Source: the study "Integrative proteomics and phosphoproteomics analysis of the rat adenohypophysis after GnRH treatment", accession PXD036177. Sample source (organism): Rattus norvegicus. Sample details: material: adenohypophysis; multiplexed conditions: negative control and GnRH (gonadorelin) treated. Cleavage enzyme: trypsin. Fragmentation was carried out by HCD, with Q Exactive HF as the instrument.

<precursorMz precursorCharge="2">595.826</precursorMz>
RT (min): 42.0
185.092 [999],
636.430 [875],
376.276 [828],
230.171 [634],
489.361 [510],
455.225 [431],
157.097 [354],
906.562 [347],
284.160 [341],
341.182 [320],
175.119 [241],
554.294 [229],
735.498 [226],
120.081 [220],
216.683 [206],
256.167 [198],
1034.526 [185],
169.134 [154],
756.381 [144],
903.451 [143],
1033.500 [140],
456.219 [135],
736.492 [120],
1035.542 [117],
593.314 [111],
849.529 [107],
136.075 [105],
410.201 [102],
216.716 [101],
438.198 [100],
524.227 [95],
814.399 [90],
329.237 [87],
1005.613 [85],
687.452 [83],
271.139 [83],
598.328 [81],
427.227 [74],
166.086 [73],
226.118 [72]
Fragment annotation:
175.119,y1 +R
598.328,y4 +YFL
593.314,b3 +(+229.16)-YAE
756.381,b4 +Y
903.451,b5 +F
120.081,F immonium
136.075,Y immonium
230.171,intact tag
Best candidate: (+229.16)-YAEYFLR
Estimated probability: 0.50
Alternative assignments: other, 0.50